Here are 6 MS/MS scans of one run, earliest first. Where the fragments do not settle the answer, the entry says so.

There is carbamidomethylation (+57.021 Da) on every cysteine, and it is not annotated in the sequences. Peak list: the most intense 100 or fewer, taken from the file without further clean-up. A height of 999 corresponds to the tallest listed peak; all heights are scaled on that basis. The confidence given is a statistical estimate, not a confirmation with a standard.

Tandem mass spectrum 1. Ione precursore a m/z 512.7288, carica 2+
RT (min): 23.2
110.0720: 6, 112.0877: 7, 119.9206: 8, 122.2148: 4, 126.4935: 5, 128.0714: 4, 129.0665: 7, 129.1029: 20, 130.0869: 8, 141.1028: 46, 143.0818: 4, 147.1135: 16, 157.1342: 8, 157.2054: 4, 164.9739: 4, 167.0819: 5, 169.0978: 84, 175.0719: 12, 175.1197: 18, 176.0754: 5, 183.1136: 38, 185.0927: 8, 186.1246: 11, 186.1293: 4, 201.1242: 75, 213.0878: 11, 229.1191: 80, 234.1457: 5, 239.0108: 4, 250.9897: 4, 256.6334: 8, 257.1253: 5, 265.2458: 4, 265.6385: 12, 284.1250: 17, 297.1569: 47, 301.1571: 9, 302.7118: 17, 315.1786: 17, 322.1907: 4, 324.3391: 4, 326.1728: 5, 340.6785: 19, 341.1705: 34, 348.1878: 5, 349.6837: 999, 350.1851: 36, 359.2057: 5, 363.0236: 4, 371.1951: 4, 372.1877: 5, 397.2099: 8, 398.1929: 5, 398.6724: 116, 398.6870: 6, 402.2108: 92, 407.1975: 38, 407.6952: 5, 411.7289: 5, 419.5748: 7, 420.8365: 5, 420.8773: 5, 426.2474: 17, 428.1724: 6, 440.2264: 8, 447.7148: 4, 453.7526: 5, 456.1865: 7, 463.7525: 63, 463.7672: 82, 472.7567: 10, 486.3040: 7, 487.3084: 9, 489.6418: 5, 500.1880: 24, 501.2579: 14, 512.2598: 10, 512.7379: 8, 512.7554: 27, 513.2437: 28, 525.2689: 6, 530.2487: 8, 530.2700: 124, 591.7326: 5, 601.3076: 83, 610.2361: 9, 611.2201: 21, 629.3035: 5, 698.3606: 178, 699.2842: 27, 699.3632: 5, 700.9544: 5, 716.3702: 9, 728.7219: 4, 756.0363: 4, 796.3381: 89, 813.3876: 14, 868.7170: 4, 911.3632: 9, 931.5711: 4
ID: LDPAQSAS[+79.9663]R 65%; alternatively LDPAQS[+79.9663]ASR 35%
Source protein: Spectrin alpha chain, non-erythrocytic 1 (SPTAN1, Q13813); Taxon: Homo sapiens
Fragment assignments under the best match: 112.09 = R-NH3 immonium | 141.10 = int(PA-CO) | 169.10 = int(PA) | 175.12 = y1+ | 185.09 = int(DP-CO) | 201.12 = a2+ | 213.09 = int(DP) | 229.12 = b2+ | 265.64 = y5-H3PO4++ | 284.13 = int(DPA) | 297.16 = int(PAQ) | 301.16 = y6-H3PO4++ | 315.18 = y3-H3PO4+ | 326.17 = b3+ | 349.68 = y7-H3PO4++ | 350.19 = y7-H3PO4++ isotope | 397.21 = b4+ | 398.67 = y7++ | 402.21 = y4-H3PO4+ | 407.20 = y8-H3PO4++ | 407.70 = y8-H3PO4++ isotope | 456.19 = y8++ | 500.19 = y4+ | 525.27 = b5+ | 530.27 = y5-H3PO4+ | 601.31 = y6-H3PO4+ | 610.24 = y5-H2O+ | 611.22 = y5-NH3+ | 698.36 = y7-H3PO4+ | 699.28 = y6+ | 699.36 = y7-H3PO4+ isotope | 796.34 = y7+ | 813.39 = y8-H3PO4+ | 911.36 = y8+

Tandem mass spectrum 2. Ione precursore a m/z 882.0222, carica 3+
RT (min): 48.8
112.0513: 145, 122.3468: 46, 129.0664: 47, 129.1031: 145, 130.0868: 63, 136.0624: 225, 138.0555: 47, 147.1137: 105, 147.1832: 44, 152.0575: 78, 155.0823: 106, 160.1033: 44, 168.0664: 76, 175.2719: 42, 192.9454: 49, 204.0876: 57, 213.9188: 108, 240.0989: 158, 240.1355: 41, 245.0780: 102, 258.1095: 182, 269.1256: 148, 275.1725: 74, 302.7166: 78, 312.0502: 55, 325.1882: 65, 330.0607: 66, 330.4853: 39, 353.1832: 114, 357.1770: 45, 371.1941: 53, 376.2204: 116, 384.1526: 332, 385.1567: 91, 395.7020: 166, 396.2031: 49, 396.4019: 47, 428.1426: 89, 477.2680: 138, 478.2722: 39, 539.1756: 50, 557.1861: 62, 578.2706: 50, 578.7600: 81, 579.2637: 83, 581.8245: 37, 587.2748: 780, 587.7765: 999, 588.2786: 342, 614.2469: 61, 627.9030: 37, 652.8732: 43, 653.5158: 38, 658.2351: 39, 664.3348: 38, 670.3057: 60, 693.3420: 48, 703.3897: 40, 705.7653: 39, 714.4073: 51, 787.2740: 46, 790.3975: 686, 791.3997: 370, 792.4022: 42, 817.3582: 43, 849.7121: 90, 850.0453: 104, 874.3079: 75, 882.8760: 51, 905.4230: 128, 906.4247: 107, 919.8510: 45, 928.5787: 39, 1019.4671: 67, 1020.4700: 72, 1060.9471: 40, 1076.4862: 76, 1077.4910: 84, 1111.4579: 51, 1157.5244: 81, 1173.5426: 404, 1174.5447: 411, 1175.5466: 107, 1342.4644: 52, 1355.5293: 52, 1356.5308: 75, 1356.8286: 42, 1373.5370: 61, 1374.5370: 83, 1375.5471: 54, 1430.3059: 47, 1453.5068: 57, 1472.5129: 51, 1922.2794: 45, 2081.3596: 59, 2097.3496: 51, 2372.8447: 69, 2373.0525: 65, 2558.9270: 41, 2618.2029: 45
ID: EQLS[+79.9663]ETEGSGEDEPGNDPSETTQK 90%; alternatively EQLSETEGS[+79.9663]GEDEPGNDPSETTQK 5%
PTMs: phosphorylation on S4; Chemical formula: C101H159N28O53P; Source protein: Ubiquitin carboxyl-terminal hydrolase 4 (USP4, Q13107); Taxon: Homo sapiens
Fragment assignments under the best match: 129.10 = y1-H2O+ | 130.09 = y1-NH3+ | 147.11 = y1+ | 240.10 = b2-H2O+ | 258.11 = b2+ | 269.13 = int(PGN) | 275.17 = y2+ | 353.18 = b3-H2O+ | 371.19 = b3+ | 376.22 = y3+ | 384.15 = int(PGND) | 385.16 = int(PGND) isotope | 395.70 = y7++ | 396.20 = y7++ isotope | 477.27 = y4+ | 478.27 = y4+ isotope | 578.27 = y11-H2O++ | 578.76 = y11-NH3++ | 579.26 = y11-NH3++ isotope | 587.27 = y11++ | 587.78 = y11++ isotope | 588.28 = y11++ 2nd isotope | 670.31 = b6-H3PO4+ | 693.34 = y6+ | 790.40 = y7+ | 791.40 = y7+ isotope | 792.40 = y7+ 2nd isotope | 905.42 = y8+ | 906.42 = y8+ isotope | 1019.47 = y9+ | 1020.47 = y9+ isotope | 1076.49 = y10+ | 1077.49 = y10+ isotope | 1173.54 = y11+ | 1174.54 = y11+ isotope | 1175.55 = y11+ 2nd isotope | 1342.46 = b12+ | 1373.54 = b13-H3PO4+ | 1374.54 = b13-H3PO4+ isotope | 1375.55 = b13-H3PO4+ 2nd isotope | 1453.51 = b13-H2O+

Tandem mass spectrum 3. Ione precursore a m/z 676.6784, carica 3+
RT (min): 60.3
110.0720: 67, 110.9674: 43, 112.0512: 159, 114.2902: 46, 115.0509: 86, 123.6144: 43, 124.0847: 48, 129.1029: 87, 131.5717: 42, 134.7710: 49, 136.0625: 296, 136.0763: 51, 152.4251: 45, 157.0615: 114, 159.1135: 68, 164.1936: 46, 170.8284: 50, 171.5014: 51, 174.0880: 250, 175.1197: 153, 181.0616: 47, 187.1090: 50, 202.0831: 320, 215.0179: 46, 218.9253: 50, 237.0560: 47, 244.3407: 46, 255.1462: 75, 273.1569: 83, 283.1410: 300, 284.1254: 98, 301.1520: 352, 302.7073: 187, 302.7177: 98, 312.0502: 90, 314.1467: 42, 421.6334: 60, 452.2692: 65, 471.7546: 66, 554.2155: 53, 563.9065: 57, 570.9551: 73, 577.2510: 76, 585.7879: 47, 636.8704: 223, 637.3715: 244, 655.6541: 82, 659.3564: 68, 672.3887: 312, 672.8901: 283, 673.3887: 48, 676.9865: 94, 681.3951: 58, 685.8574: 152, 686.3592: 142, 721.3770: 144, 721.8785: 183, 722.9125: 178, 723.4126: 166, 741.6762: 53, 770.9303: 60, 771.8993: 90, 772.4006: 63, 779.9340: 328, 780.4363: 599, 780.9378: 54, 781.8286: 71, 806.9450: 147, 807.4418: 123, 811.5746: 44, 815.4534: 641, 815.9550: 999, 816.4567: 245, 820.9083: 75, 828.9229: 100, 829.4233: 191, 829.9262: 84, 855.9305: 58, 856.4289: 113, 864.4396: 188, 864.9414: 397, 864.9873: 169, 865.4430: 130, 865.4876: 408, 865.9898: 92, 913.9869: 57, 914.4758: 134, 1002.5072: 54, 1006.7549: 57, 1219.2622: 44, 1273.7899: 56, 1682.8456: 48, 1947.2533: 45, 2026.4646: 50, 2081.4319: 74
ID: NSVANTAGALQPGRLS[+79.9663]VHR 90%
PTMs: phosphorylation on S16; Chemical formula: C81H139N30O29P; Source protein: Small integral membrane protein 43 (SMIM43, Q4W5P6); Taxon: Homo sapiens
Fragment assignments: 110.07 = H immonium | 159.11 = int(SV-CO) | 174.09 = a2+ | 175.12 = y1+ | 187.11 = int(SV) | 202.08 = b2+ | 273.16 = a3+ | 283.14 = b3-H2O+ | 284.13 = b3-NH3+ | 301.15 = b3+ | 452.27 = y8-H3PO4++ | 636.87 = y12-H3PO4++ | 637.37 = y12-H3PO4++ isotope | 672.39 = y13-H3PO4++ | 672.89 = y13-H3PO4++ isotope | 673.39 = y13-H3PO4++ 2nd isotope | 685.86 = y12++ | 686.36 = y12++ isotope | 721.38 = y13++ | 721.88 = y13++ isotope | 722.91 = y14-H3PO4++ | 723.41 = y14-H3PO4++ isotope | 771.90 = y14++ | 772.40 = y14++ isotope | 779.93 = y15-H3PO4++ | 780.44 = y15-H3PO4++ isotope | 780.94 = y15-H3PO4++ 2nd isotope | 815.45 = y16-H3PO4++ | 815.96 = y16-H3PO4++ isotope | 816.46 = y16-H3PO4++ 2nd isotope | 828.92 = y15++ | 829.42 = y6-H2O+ | 855.93 = y16-NH3++ | 856.43 = y16-NH3++ isotope | 864.44 = y16++ | 864.99 = y17-H3PO4++

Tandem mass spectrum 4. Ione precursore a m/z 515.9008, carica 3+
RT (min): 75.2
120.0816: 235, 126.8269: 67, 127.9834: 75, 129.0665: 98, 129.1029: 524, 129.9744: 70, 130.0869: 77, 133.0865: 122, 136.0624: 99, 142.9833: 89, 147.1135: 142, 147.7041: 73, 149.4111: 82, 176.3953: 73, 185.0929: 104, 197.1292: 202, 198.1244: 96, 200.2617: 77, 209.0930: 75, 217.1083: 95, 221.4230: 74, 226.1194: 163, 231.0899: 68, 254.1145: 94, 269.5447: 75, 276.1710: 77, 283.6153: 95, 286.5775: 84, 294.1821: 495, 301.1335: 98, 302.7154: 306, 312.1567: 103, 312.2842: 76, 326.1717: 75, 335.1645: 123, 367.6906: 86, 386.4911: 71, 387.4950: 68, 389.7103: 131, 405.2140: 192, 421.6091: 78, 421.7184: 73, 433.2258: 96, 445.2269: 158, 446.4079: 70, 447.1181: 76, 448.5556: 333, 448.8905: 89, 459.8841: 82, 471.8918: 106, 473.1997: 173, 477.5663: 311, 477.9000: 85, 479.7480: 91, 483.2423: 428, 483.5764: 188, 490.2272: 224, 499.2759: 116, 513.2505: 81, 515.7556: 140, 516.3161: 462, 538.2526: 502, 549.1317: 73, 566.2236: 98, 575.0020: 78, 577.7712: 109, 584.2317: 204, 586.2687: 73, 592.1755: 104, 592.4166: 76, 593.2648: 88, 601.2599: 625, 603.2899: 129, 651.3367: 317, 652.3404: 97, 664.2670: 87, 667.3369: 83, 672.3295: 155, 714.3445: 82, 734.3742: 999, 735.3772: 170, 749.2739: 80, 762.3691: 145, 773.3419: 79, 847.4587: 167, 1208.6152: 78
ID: NKDDQIT[+79.9663]LDEFK 99%
PTMs: phosphorylation on T7; Chemical formula: C63H101N16O27P; Source protein: Visinin-like protein 1 (VSNL1, P62760); Taxon: Homo sapiens
Fragment assignments: 120.08 = F immonium | 129.10 = y1-H2O+ | 130.09 = y1-NH3+ | 147.11 = y1+ | 226.12 = b2-NH3+ | 276.17 = y2-H2O+ | 294.18 = y2+ | 301.13 = b5++ | 326.17 = y5++ | 367.69 = y6-H3PO4++ | 405.21 = y3-H2O+ | 473.20 = b4+ | 483.24 = precursor-H3PO4+++ | 483.58 = precursor-H3PO4+++ isotope | 513.25 = b9-H3PO4++ | 538.25 = y4+ | 577.77 = b10-H3PO4++ | 584.23 = b5-NH3+ | 601.26 = b5+ | 603.29 = y10-H3PO4++ | 651.34 = y5+ | 652.34 = y5+ isotope | 667.34 = y11-H3PO4++ | 714.34 = b6+ | 734.37 = y6-H3PO4+ | 735.38 = y6-H3PO4+ isotope | 847.46 = y7-H3PO4+

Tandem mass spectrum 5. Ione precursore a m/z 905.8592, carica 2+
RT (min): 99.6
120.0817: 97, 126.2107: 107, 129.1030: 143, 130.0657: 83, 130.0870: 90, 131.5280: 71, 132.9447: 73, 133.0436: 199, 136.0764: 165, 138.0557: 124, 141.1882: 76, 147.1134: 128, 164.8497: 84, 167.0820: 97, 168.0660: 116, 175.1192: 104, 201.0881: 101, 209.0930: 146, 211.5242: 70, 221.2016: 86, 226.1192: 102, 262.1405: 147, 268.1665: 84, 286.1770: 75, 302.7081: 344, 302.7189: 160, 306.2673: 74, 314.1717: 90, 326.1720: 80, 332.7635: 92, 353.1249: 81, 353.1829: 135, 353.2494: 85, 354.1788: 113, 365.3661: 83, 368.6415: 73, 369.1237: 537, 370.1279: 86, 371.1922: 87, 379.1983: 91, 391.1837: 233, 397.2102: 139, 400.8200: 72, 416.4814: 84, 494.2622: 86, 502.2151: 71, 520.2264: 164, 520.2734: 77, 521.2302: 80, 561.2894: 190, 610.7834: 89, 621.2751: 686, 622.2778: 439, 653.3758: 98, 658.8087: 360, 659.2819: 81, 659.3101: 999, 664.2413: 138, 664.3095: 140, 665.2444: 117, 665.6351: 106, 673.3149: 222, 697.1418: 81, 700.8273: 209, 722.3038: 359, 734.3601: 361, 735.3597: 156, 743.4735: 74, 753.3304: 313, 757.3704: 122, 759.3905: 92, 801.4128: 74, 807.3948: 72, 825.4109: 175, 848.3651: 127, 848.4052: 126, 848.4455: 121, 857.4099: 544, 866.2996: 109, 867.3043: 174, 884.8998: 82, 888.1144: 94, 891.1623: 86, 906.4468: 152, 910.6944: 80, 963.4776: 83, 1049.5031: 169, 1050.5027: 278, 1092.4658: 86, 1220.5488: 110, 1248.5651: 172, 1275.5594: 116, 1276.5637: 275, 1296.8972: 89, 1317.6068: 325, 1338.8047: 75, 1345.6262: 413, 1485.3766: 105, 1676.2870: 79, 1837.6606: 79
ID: [-17.0265]-QPCPS[+79.9663]ESDIITEEDK 98%
PTMs: cyclisation to pyroglutamate on the N-terminus and phosphorylation on S5; Chemical formula: C71H112N17O34PS; Source protein: PC4 and SFRS1-interacting protein (PSIP1, O75475); Taxon: Homo sapiens
Fragment assignments: 129.10 = y1-H2O+ | 130.09 = y1-NH3+ | 133.04 = C(cam) immonium | 147.11 = y1+ | 209.09 = b2+ | 262.14 = y2+ | 369.12 = b3+ | 370.13 = b3+ isotope | 391.18 = y3+ | 502.22 = y4-H2O+ | 520.23 = y4+ | 521.23 = y4+ isotope | 621.28 = y5+ | 622.28 = y5+ isotope | 664.24 = b6-H3PO4+ | 665.24 = b6-H3PO4+ isotope | 734.36 = y6+ | 735.36 = y6+ isotope | 866.30 = b8-H3PO4+ | 1049.50 = y9+ | 1092.47 = b10-H3PO4+

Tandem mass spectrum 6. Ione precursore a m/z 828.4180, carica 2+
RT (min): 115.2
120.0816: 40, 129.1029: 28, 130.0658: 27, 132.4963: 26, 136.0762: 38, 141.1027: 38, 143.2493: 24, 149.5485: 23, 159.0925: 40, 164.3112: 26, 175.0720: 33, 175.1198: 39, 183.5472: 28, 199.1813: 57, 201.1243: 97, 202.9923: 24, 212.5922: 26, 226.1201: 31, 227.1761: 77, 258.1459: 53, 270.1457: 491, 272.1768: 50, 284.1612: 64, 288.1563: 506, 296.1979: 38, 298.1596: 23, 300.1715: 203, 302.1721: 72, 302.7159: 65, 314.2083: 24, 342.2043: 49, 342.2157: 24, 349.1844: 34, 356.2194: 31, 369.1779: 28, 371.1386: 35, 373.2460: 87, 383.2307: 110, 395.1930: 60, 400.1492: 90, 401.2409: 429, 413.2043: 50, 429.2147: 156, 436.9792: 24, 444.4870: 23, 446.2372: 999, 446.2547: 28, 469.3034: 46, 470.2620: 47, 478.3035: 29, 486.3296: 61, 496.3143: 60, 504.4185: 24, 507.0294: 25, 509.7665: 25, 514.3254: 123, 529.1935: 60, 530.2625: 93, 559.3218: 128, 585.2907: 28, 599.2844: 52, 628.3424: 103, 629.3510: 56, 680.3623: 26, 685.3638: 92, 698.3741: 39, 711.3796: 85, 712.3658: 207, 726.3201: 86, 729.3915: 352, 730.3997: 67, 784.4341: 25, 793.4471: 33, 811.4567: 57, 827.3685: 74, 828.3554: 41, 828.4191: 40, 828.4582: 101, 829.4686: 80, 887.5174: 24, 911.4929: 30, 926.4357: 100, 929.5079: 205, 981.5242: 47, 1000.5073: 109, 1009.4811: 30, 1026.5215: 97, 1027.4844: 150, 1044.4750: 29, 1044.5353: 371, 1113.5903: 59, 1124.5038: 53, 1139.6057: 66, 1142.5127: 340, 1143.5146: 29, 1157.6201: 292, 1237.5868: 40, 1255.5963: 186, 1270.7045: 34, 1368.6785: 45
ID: SSLLLDTVTS[+79.9663]IPSSR 99%
PTMs: phosphorylation on S10; Chemical formula: C67H119N18O28P; Source protein: Microtubule-associated protein 1A (MAP1A, P78559); Taxon: Homo sapiens
Fragment assignments: 175.07 = b2+ | 175.12 = y1+ | 199.18 = int(LL-CO) | 201.12 = int(SL) | 227.18 = int(LL) | 270.15 = b3-H2O+ | 284.16 = int(TVT-H2O) | 288.16 = b3+ | 296.20 = int(SLL-H2O) | 302.17 = int(TVT) | 314.21 = int(SLL) | 342.20 = int(LLD) | 349.18 = y3+ | 373.25 = a4+ | 383.23 = b4-H2O+ | 401.24 = b4+ | 429.21 = y4-NH3+ | 446.24 = y4+ | 486.33 = a5+ | 496.31 = b5-H2O+ | 514.33 = b5+ | 559.32 = y5+ | 628.34 = y6-H3PO4+ | 629.35 = y6-H3PO4+ isotope | 726.32 = y6+ | 729.39 = y7-H3PO4+ | 730.40 = y7-H3PO4+ isotope | 811.46 = b8-H2O+ | 828.42 = precursor++ | 926.44 = y8+ | 929.51 = y9-H3PO4+ | 1009.48 = y9-H2O+ | 1027.48 = y9+ | 1044.54 = y10-H3PO4+ | 1124.50 = y10-H2O+ | 1142.51 = y10+ | 1143.51 = y10+ isotope | 1157.62 = y11-H3PO4+ | 1237.59 = y11-H2O+ | 1255.60 = y11+ | 1270.70 = y12-H3PO4+ | 1368.68 = y12+

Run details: Sampled organism(s): Homo sapiens. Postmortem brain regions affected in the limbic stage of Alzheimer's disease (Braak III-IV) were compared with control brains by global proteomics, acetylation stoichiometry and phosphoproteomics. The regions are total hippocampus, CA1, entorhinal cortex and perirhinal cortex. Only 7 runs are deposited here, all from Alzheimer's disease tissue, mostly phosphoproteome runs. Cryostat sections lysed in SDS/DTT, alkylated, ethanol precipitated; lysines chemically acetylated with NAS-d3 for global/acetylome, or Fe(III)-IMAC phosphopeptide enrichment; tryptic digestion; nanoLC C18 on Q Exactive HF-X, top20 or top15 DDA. Recorded for this sample: material: brain tissue, perirhinal cortex; clinical group: Alzheimer's disease (Braak stage III-IV); extract: Fe(III)-IMAC phosphopeptide enrichment. The enzyme used for digestion was trypsin. Fragmentation mode: HCD.